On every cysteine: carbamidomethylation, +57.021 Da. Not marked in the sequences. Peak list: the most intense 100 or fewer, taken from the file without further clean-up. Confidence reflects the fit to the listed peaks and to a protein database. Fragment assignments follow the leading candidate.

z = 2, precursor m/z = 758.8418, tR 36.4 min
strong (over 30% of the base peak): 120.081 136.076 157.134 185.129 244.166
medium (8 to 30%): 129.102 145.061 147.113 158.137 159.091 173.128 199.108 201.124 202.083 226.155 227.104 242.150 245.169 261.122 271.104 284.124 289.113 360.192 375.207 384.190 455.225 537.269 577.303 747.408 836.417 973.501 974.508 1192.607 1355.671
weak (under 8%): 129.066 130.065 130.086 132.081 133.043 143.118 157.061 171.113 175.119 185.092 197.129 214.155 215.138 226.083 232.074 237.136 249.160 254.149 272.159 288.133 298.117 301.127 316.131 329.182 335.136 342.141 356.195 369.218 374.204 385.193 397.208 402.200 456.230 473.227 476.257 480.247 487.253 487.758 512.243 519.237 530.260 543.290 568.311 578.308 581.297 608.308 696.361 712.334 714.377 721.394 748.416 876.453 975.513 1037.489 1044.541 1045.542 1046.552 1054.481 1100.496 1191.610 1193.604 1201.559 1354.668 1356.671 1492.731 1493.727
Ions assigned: immonium F = 120.08 | y1-H2O = 129.10 | y1-NH3 = 130.09 | y1 = 147.11 | immonium W = 159.09 | y2-NH3 = 261.12 | a2 = 288.13 | b2-H2O = 298.12 | b2 = 316.13 | y9-NH3^2+ = 519.24 | y5 = 537.27 | y6 = 608.31 | y7 = 721.39 | y8 = 836.42 | y9 = 1054.48 | y10 = 1201.56
Top hit: EWFW[+31.9898]DLATGTMK
Assignment confidence: fair, 75%
Observed mass: 1515.669 Da

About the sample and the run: Organism(s): Homo sapiens. Proteins were digested with trypsin. The fragmentation method was HCD, and the measurements were made on Q Exactive HF.